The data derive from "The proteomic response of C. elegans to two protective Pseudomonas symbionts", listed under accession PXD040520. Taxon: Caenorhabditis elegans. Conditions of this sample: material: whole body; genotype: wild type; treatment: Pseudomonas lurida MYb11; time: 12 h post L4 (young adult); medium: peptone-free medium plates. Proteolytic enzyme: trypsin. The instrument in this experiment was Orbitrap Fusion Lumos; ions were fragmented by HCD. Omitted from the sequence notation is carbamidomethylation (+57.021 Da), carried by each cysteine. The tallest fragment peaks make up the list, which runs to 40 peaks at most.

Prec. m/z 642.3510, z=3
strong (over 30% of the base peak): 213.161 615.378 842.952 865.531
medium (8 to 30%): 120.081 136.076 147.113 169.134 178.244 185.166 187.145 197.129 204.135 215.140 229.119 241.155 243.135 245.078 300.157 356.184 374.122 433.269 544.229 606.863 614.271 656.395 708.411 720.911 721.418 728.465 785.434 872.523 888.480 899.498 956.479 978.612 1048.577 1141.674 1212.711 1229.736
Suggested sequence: (+26.02)-TLDEEVAYLHLAQLGVK (prob. 70%)
Neutral mass: 1924.031 Da
Identified fragments:
  147.113 y1+ +K
  615.378 y6+
  728.465 y7+ +L
  865.531 y8+ +H
  433.269 y8++
  978.612 y9+ +L
  1141.674 y10+ +Y
  1212.711 y11+ +A
  606.863 y11++
  656.395 y12++ +V
  720.911 y13++ +E
  785.434 y14++ +E
  842.952 y15++ +D
  899.498 y16++ +L
  241.155 b2+ +(+26.02)-TL
  356.184 b3+ +D
  614.271 b5+ +EE
  213.161 a2+
  229.119 LD internal
  245.078 DE internal
  300.157 EVA internal
  374.122 DEE internal
  136.076 immonium Y
  721.418 y13++ isotope